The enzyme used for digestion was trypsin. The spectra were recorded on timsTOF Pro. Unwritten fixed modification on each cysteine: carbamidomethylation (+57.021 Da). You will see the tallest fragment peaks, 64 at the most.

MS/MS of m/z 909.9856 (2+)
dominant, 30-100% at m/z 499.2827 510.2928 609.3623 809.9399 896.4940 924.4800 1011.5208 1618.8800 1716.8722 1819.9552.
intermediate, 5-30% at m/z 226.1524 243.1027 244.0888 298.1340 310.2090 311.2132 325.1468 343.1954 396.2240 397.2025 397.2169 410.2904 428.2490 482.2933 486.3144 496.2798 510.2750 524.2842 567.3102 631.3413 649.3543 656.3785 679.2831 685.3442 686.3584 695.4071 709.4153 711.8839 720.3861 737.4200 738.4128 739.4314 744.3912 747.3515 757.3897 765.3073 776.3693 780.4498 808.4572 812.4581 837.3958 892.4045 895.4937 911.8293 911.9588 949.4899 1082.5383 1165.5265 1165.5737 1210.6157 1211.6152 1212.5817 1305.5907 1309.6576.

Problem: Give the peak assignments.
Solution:
- 428.25: y4
- 499.28: y5 +A
- 685.34: y7 +GE
- 924.48: y10 +PAA
- 1011.52: y11 +S
- 1082.54: y12 +A
- 1210.62: y13 +Q
- 1309.66: y14 +V
- 711.88: y15(2+) +L
- 1618.88: y17 +PV
- 809.94: y17(2+)
- 298.13: b3 +AEP
- 397.20: b4 +V
- 510.29: b5 +L
- 609.36: b6 +V
- 737.42: b7 +Q
- 808.46: b8 +A
- 895.49: b9 +S
- 720.39: b7-NH3
- 1211.62: y13 13C

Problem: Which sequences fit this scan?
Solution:
1) AEPVLVQASPAAGEAPSPK (99%)

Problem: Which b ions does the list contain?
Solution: b3, b4, b5, b6, b7, b8 and b9.